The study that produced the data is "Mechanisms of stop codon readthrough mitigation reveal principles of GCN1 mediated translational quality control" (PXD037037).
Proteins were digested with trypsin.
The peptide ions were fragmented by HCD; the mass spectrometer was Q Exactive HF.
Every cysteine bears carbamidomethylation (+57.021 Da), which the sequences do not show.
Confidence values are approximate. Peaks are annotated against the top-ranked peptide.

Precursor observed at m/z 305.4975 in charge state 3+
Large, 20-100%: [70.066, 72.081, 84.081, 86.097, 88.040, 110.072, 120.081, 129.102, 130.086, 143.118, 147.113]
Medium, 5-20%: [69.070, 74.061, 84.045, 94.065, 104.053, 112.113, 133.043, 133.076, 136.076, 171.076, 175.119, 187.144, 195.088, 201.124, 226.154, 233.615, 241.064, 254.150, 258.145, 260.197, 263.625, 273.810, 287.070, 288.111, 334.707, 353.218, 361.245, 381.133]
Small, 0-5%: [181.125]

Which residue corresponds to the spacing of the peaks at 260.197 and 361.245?
That is a gap of 101.048, so it matches threonine (T) (residue mass 101.048).

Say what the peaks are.
y1+ +K = 147.11; y1++ = 74.06; y2+ +I = 260.20; y3+ +T = 361.25; y3++ = 181.13; y6++ +HGL = 334.71; y1-H2O+ = 129.10; y1-NH3+ = 130.09; a1+ = 88.04; HG internal = 195.09; Imm-K-NH3 = 84.08; Imm-L/I = 86.10; Imm-M = 104.05; Imm-H = 110.07

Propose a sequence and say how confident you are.
DMHGLTIK - fairly high, 90%

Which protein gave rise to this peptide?
BolA-like protein 3 (CELE_Y105E8A.11, Q9NEY7, Caenorhabditis elegans), residues 95 to 102.

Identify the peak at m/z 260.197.
For m/z 260.197, the assignment is y2+: the last 2 residues (IK), charge 1+.

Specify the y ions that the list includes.
y1, y2, y3 and y6.